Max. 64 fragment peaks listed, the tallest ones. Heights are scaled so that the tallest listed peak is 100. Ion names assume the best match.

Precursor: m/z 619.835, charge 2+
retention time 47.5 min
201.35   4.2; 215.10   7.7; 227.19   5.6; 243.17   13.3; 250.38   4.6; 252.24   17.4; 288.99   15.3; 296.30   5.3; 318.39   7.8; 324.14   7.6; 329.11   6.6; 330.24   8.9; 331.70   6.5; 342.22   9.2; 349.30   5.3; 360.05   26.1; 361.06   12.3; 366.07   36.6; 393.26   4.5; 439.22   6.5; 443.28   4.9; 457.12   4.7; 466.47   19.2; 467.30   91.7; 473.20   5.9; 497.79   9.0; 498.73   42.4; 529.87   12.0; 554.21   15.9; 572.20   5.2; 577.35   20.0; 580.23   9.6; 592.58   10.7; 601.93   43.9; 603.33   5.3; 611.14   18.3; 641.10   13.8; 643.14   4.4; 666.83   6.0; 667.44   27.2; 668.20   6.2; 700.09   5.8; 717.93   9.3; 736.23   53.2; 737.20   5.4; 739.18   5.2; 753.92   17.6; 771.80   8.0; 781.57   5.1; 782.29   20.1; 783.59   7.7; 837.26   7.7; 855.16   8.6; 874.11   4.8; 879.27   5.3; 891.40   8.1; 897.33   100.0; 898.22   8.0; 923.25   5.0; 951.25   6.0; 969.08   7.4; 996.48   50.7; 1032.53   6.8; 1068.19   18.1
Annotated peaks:
252.24 → y2
366.07 → y3
467.30 → y4
580.23 → y5
667.44 → y6
782.29 → y7
897.33 → y8
996.48 → y9
498.73 → y9(2+)
243.17 → b2
342.22 → b3
457.12 → b4
572.20 → b5
349.30 → y3-NH3
879.27 → y8-H2O
324.14 → b3-H2O
439.22 → b4-H2O
554.21 → b5-H2O
641.10 → b6-H2O
215.10 → a2
898.22 → y8 M+1
Top hit: ELVDDSITNVK[Label:13C(6)]
How sure: 0.99
Formula: C46[13C]6H89N13O21 | Theoretical neutral mass: 1237.6497 Da | Species: Mus musculus | Measured neutral mass: 1237.655 Da

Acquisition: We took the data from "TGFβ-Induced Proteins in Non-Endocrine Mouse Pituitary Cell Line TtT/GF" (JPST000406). The sample originates from Mus musculus. TtT/GF cells SILAC-labelled (light Arg/Lys vs 13C6 Arg/Lys); vehicle (light) mixed with TGFβ or SB431542 (heavy) samples; proteins fractionated into about 24 fractions; LC-MS/MS on LTQ Orbitrap. Experimental condition: strain: TtT/GF; material: cultured cells; silac mix: vehicle (light) and SB431542 TGFβ receptor I inhibitor (heavy); fraction: fraction 1. Enzyme used for proteolysis: trypsin. Spectrometer: LTQ Orbitrap. The fragment scans are low resolution (about ±0.5 m/z).